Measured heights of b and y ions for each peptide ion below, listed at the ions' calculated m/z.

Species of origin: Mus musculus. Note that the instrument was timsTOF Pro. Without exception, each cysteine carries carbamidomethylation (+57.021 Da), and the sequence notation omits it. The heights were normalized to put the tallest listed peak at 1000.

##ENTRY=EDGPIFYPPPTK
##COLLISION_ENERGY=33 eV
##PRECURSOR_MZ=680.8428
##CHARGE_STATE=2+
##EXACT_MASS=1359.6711
539.319 | 1000 y5
702.382 | 696 y6
442.266 | 554 y4
345.213 | 473 y3
822.367 | 339 b7
1059.587 | 223 y9
849.451 | 205 y7

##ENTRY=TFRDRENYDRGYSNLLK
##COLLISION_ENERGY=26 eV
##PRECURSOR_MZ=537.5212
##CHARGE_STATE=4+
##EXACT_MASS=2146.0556
338.680 | 1000 b5++
599.268 | 826 b9++
944.440 | 798 b15++
403.201 | 743 b6++
475.775 | 743 y8++
794.441 | 725 y7
487.324 | 642 y4
405.224 | 605 b3
671.841 | 560 y11++
574.356 | 514 y5
460.223 | 477 b7++
677.318 | 468 b10++
887.898 | 459 b14++
520.251 | 395 b4
373.281 | 339 y3
787.361 | 312 b12++
737.419 | 193 y6

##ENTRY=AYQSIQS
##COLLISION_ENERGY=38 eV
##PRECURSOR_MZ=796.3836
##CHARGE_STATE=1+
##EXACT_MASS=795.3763
563.282 | 1000 b5
450.198 | 628 b4
691.341 | 515 b6
347.193 | 277 y3
562.283 | 277 y5
363.166 | 212 b3
434.225 | 204 y4
725.346 | 142 y6

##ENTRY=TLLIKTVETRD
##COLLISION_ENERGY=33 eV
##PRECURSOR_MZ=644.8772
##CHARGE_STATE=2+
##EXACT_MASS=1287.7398
848.447 | 1000 y7
569.402 | 502 b5
619.305 | 493 y5
391.194 | 440 y3
720.352 | 430 y6
328.223 | 420 b3
441.307 | 406 b4
520.236 | 401 y4
961.531 | 401 y8
769.518 | 227 b7
1074.615 | 203 y9
670.450 | 126 b6
898.561 | 106 b8

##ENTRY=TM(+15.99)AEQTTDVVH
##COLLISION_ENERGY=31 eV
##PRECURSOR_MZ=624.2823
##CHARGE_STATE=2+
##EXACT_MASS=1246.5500
1092.488 | 1000 b10
570.288 | 891 y5
999.474 | 734 y9
993.419 | 719 b9
671.336 | 672 y6
320.127 | 609 b3
928.437 | 578 y8
678.276 | 562 b6
799.394 | 297 y7

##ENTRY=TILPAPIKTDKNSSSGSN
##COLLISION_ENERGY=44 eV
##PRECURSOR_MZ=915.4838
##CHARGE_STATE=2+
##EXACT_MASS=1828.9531
496.313 | 1000 b5
780.348 | 987 y8
425.276 | 883 b4
328.223 | 844 b3
451.178 | 675 y5
996.423 | 624 y10
1050.619 | 545 b10
652.253 | 428 y7

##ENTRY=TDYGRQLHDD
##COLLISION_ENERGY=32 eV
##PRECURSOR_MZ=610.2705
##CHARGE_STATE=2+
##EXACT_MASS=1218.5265
834.410 | 1000 b7
840.396 | 878 y7
971.469 | 744 b8
721.326 | 634 b6
783.374 | 622 y6
627.273 | 573 y5
593.268 | 378 b5
386.131 | 317 y3
1003.459 | 268 y8
499.215 | 122 y4

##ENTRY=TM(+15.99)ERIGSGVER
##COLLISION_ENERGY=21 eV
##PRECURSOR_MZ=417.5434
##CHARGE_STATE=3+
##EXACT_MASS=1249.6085
501.770 | 1000 y9++
575.288 | 979 y10++
437.249 | 766 y8++
547.283 | 596 y5
534.234 | 564 b4
647.318 | 542 b5
304.162 | 532 y2
604.305 | 500 y6
403.230 | 479 y3
717.389 | 458 y7
460.251 | 287 y4

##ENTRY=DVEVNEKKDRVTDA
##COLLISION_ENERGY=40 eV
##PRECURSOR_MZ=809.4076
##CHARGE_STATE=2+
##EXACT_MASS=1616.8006
932.516 | 1000 y8
676.326 | 794 y6
443.214 | 781 b4
804.421 | 452 y7
1061.559 | 329 y9
344.145 | 247 b3

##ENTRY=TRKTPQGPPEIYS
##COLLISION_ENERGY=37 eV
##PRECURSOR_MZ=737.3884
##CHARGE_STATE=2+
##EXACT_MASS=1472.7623
762.367 | 1000 y7
487.299 | 985 b4
987.478 | 955 y9
769.432 | 911 b7
963.537 | 880 b9
1092.580 | 866 b10
712.410 | 731 b6
890.425 | 716 y8
382.197 | 612 y3
866.484 | 582 b8
608.293 | 537 y5
1088.526 | 433 y10
584.352 | 358 b5
705.345 | 313 y6

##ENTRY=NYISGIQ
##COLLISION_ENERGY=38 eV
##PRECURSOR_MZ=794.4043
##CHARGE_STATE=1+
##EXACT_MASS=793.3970
648.335 | 1000 b6
404.214 | 505 y4
535.251 | 471 b5
391.198 | 433 b3
680.361 | 379 y6
517.298 | 290 y5
478.230 | 222 b4
317.182 | 171 y3

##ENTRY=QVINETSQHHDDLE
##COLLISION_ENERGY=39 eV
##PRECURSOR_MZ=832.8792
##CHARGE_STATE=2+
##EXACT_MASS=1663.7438
491.198 | 1000 y4
341.218 | 604 b3
765.316 | 584 y6
584.304 | 515 b5
1081.454 | 475 y9
893.375 | 465 y7
900.442 | 456 b8
628.257 | 436 y5
772.384 | 416 b7
980.407 | 366 y8

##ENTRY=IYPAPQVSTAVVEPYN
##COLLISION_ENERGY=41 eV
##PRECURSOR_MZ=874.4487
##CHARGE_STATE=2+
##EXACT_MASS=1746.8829
670.356 | 1000 b6
522.219 | 979 y4
979.473 | 979 y9
393.177 | 959 y3
720.356 | 959 y6
296.124 | 877 y2
621.288 | 735 y5
1028.541 | 612 b10
856.456 | 388 b8

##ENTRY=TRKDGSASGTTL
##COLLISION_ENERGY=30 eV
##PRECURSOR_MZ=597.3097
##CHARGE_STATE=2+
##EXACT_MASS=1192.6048
961.470 | 1000 b10
716.369 | 788 b7
478.251 | 652 y5
860.422 | 551 b9
645.331 | 500 b6
549.288 | 475 y6
334.197 | 458 y3
636.320 | 441 y7
386.251 | 432 b3
558.299 | 407 b5
803.401 | 407 b8
693.341 | 398 y8
1062.517 | 398 b11
808.368 | 305 y9
936.463 | 271 y10
501.278 | 85 b4